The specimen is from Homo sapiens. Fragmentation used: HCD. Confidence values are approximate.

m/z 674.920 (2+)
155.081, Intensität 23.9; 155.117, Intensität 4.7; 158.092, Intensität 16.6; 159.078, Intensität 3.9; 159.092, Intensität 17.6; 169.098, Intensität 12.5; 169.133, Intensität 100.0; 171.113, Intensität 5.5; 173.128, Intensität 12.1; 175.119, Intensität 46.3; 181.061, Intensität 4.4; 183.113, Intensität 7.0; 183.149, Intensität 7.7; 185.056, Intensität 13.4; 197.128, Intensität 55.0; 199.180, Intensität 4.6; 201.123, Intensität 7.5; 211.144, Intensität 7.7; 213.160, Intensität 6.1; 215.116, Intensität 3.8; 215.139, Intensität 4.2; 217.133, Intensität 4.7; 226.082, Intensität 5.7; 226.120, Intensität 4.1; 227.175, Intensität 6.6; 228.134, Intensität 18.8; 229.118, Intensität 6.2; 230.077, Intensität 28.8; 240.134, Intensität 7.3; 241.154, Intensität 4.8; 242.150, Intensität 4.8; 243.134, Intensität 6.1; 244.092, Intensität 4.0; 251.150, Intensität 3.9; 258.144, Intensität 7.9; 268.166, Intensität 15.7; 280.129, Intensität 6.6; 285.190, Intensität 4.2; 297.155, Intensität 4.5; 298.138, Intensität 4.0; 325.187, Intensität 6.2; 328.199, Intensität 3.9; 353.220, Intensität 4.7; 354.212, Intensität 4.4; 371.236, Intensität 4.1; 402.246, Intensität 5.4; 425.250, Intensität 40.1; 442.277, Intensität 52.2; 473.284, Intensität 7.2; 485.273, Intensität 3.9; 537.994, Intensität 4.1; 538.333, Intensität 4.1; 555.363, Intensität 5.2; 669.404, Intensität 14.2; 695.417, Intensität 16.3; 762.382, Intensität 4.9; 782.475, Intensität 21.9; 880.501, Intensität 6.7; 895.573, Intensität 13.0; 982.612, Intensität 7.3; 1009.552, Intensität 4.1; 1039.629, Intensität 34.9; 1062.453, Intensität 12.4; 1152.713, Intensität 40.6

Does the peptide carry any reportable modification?
No modification to report.

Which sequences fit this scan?
PVLGSLLNLPGIR
ID confidence: high, 99%

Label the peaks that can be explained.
[(155.081, "int(PG)"), (158.092, "y(1)-NH3+"), (169.133, "a(2)+"), (171.113, "int(LG)"), (173.128, "int(SL-CO)"), (175.119, "y(1)+"), (183.113, "int(SL-H2O)"), (183.149, "int(LP-CO)"), (197.128, "b(2)+"), (199.180, "int(LL-CO)"), (201.123, "int(SL)"), (211.144, "int(LP)"), (213.160, "int(VL)"), (227.175, "int(LL)"), (228.134, "int(LN)"), (240.134, "int(LGS-H2O)"), (258.144, "int(LGS)"), (268.166, "int(LPG)"), (325.187, "int(NLP)"), (328.199, "y(3)-NH3+"), (425.250, "y(4)-NH3+"), (442.277, "y(4)+"), (538.333, "y(5)-NH3+"), (555.363, "y(5)+"), (669.404, "y(6)+"), (895.573, "y(8)+"), (982.612, "y(9)+"), (1039.629, "y(10)+"), (1152.713, "y(11)+")]